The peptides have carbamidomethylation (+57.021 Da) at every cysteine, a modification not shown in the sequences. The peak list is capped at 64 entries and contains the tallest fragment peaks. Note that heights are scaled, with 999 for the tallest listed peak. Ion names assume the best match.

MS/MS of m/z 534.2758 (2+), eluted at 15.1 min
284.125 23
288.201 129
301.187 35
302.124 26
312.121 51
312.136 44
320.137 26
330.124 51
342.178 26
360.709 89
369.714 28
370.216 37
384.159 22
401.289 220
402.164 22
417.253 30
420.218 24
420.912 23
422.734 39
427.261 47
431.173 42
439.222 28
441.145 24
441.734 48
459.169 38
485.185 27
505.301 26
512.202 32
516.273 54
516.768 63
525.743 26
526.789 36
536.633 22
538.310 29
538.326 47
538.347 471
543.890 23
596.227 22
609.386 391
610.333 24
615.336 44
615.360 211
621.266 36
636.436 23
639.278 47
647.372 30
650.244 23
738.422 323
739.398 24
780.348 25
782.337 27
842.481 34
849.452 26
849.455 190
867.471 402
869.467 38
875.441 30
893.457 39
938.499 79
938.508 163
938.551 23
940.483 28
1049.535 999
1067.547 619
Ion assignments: prec 1067.547, y4 538.347, y7 867.471, y5 609.386, y6 738.422, y3 401.289, y7-H2O 849.455, y8 938.508, y2 288.201, y6-H2O++ 360.709, b3-H2O 312.121, b3 330.124, a4 431.173, b4 459.169, b5-H2O 512.202, b8-H2O 875.441, y6++ 369.714, b7 780.348
Leading candidate: EAEEAHIIR
P(correct): 0.99
Molecular formula: C45H74N14O16 | Calculated mass: 1066.5407 Da | Explained intensity: 55% | Bond coverage: 7 of 8 | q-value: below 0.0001 | Species: Caulobacter vibrioides | Stretches of unproven order: I8-R9

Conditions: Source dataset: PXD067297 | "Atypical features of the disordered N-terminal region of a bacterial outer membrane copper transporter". Sample source (organism): Caulobacter vibrioides NA1000. Sample conditions: strain: NA1000; medium: PYE. Proteins were proteolysed with trypsin. Instrument for these spectra: timsTOF Pro.